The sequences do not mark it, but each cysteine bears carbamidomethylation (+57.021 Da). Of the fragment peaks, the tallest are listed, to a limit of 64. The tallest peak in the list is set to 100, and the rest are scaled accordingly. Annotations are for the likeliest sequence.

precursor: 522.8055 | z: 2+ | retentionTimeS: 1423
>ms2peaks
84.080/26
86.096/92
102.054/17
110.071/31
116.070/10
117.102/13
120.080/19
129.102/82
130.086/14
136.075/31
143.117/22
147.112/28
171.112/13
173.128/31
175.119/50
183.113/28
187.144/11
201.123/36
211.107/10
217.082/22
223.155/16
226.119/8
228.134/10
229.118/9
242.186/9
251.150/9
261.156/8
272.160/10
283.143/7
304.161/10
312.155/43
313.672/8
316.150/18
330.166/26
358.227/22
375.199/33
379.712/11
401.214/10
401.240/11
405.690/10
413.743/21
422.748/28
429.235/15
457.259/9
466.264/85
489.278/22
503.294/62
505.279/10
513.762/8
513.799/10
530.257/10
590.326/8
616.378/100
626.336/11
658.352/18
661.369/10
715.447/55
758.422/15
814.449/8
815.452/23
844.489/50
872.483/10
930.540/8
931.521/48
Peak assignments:
- K-NH3 immonium, 84.080
- L/I immonium, 86.096
- E immonium, 102.054
- a2, 173.128
- y1, 175.119
- b2-H2O, 183.113
- b2, 201.123
- int EV-H2O, 211.107
- int SE, 217.082
- int EV, 229.118
- int LK, 242.186
- y2, 304.161
- b3-H2O, 312.155
- int SEV, 316.150
- b3, 330.166
- y6++, 358.227
- y3, 375.199
- a4, 401.240
- y7-H2O++, 413.743
- y7++, 422.748
- b4, 429.235
- y8-H2O++, 457.259
- y8++, 466.264
- y4, 503.294
- prec-H2O++, 513.799
- y5, 616.378
- y6, 715.447
- y7, 844.489
- y8, 931.521
Rank 1: LSEVLKAER - near certain
Elemental formula: C45H81N13O15; Calculated monoisotopic mass: 1043.5975 Da; Precursor error: -1.0 ppm; Matched intensity: 64%; Measured neutral mass: 1043.596 Da; Order not shown by the fragments: none

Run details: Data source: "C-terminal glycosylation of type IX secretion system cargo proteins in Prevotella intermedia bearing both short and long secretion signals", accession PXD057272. organism=Prevotella intermedia ATCC 25611 = DSM 20706. Digest: trypsin. The instrument was Orbitrap Fusion Lumos.